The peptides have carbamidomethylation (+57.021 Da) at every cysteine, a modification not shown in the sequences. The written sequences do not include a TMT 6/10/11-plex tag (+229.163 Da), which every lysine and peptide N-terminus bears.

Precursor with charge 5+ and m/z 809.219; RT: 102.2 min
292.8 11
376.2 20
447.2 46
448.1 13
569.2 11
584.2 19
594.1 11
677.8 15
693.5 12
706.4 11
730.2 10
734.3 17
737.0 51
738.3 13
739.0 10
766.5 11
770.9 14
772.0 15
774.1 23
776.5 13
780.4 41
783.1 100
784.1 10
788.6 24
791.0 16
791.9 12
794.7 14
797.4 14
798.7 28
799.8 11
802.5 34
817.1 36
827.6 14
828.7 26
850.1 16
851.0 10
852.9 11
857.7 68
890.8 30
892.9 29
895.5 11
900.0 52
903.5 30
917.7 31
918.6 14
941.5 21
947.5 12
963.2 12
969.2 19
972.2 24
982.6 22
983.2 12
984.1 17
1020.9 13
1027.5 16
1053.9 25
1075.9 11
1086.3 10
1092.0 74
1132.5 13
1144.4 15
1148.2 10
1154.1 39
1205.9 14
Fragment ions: 376.2 [y1 +K], 447.2 [y2 +A], 584.2 [y3 +H], 292.8 [y3(2+)], 817.1 [y12(2+)], 828.7 [y18(3+)], 857.7 [y19(3+) +S], 780.4 [b11(2+)], 982.6 [b14(2+) +YIQ], 1075.9 [b15(2+) +W], 1205.9 [b17(2+) +LF], 737.0 [b10(2+) or b4], 448.1 [y2 iso1]
Best match: DNYDLLEENHSYIQWLFPLREPGVNWHAK (prob. 99%)
Modified residues: only the fixed ones
Calculated monoisotopic mass: 4041.0579 Da
Bond coverage: 8 of 28
Protein match: Opioid growth factor receptor (Ogfr, Q99PG2)
Residues: 109-137
Organism: Mus musculus
Observed mass: 4041.059 Da
Residues whose order the peaks leave open: D1-H10, Y12-Q14, L16-F17, P18-W26

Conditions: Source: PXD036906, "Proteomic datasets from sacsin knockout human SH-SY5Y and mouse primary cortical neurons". The sample originates from Mus musculus. enzyme=trypsin. The fragments were produced by CID. Low-resolution MS/MS; allow 0.5 m/z on fragment masses.